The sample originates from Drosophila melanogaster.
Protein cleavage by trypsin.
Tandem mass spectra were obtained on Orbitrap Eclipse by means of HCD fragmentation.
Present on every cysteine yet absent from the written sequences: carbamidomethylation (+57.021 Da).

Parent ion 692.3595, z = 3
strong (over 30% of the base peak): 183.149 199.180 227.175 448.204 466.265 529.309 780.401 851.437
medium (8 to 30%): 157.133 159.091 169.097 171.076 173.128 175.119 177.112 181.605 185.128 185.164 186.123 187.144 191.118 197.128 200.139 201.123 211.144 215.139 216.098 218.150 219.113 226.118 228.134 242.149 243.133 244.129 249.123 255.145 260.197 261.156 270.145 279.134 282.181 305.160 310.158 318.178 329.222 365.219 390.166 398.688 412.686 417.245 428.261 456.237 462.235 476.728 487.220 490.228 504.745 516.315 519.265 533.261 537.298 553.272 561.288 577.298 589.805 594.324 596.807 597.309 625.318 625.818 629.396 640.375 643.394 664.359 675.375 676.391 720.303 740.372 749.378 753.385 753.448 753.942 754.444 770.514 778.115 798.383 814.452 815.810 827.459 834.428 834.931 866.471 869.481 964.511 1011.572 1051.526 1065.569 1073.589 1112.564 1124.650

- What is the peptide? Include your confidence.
  ILFPATGYM(ox)TLAWQTFAK
Confidence: high
Next best: none close

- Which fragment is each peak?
  159.091 imm(W)
199.180 a2
200.139 y2-H2O
201.123 y2-NH3
218.150 y2
227.175 b2
270.145 int PAT
365.219 y3
466.265 y4
490.228 int PATGY
577.298 y5-NH3
594.324 y5
780.401 y6
851.437 y7
1065.569 y9